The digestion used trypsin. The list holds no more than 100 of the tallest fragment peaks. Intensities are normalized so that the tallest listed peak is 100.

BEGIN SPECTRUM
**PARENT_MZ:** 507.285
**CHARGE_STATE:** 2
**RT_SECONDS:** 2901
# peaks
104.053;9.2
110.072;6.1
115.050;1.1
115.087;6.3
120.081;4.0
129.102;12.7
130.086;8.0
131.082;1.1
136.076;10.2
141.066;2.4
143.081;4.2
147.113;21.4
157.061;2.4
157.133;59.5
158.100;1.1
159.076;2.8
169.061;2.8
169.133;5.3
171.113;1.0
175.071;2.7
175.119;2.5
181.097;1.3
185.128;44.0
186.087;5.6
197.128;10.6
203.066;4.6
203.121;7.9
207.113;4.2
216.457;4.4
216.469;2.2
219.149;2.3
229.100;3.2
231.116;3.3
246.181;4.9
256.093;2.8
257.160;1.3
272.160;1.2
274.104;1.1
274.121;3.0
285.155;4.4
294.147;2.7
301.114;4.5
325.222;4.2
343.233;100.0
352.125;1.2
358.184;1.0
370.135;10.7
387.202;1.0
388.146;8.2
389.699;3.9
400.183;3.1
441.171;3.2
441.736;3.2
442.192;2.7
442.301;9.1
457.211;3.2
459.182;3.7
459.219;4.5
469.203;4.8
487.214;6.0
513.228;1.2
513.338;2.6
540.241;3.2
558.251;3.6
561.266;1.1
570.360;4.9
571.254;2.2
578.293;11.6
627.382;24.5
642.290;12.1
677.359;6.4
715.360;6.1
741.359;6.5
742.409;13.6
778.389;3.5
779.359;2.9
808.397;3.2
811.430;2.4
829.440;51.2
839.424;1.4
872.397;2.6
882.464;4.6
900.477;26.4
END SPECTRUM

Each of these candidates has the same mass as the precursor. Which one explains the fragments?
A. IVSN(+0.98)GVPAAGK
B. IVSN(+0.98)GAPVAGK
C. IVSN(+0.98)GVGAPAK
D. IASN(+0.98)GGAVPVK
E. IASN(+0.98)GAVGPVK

Choice D (IASN(+0.98)GGAVPVK). In terms of matched b and y ions, the counts are 2 for A, 2 for B, 2 for C, 12 for D and 10 for E.

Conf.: confident, 99%
Fragment ions: 115.050 int GG; 129.102 y1-H2O; 130.086 y1-NH3; 131.082 int AS-CO; 141.066 int AS-H2O; 147.113 y1; 157.133 a2; 159.076 int AS; 169.133 int VP-CO; 171.113 int AV; 175.071 int SN(+0.98)-CO; 185.128 b2; 186.087 int GGA; 197.128 int VP; 203.066 int SN(+0.98); 246.181 y2; 256.093 int ASN(+0.98)-H2O; 272.160 b3; 274.104 int ASN(+0.98); 285.155 int GGAV; 301.114 int N(+0.98)GGA; 325.222 y3-H2O; 343.233 y3; 441.736 y10-H2O²⁺; 442.301 y4; 513.338 y5; 570.360 y6; 627.382 y7; 742.409 y8; 811.430 y9-H2O; 829.440 y9; 882.464 y10-H2O; 900.477 y10